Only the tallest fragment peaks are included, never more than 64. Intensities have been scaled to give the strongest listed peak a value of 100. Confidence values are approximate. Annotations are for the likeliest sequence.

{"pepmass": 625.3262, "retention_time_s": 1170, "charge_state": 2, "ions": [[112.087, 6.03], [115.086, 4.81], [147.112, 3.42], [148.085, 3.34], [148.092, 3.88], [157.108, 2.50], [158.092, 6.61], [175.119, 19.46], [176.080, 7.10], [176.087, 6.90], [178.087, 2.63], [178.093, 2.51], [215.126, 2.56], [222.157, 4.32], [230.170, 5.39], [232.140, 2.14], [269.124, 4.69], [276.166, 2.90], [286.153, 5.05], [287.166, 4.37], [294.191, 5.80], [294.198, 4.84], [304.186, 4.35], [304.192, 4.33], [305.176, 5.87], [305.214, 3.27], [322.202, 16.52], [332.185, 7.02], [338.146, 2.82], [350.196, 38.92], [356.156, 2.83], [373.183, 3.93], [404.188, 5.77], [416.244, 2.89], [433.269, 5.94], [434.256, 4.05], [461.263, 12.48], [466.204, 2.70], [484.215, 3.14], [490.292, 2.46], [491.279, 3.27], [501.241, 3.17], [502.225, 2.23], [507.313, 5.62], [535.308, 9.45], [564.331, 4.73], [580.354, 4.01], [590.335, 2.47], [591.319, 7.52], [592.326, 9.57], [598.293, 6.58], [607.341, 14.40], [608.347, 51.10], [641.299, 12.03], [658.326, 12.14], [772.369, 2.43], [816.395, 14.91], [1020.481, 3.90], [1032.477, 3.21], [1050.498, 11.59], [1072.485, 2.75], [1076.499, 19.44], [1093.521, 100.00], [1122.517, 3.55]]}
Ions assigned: y1 +R 175.119 | y7 658.326 | y9 +GT 816.395 | b1 +[TMTpro]-E 434.256 | b2 +G 491.279 | b3 +T 592.326 | y1-H2O 157.108 | y1-NH3 158.092 | y2-NH3 286.153 | y3-NH3 373.183 | y7-NH3 641.299 | a3 564.331 | immonium R-NH3 112.087 | cleaved tag 305.214
Peptide call: [TMTpro]-EGTPGGGSQR 90%
Formula: C44[13C]7H85N15[15N]2O19 | Theoretical neutral mass: 1248.6383 Da | Share of listed intensity explained: 20% | Bonds covered: 4 of 9 | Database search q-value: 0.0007 | Taxon: Mus musculus | Stretches of unproven order: P4-Q9

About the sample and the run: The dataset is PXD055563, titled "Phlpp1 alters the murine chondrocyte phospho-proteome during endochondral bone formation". Origin (species): Mus musculus. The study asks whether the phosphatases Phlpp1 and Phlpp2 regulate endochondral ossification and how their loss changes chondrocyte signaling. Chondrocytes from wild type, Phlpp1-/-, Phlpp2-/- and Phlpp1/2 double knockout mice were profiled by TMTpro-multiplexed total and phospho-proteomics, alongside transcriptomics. Sample conditions: material: chondrocytes; extract: total protein (unenriched); fraction: 11. Digestion protease: trypsin. Acquired on Orbitrap Fusion Lumos.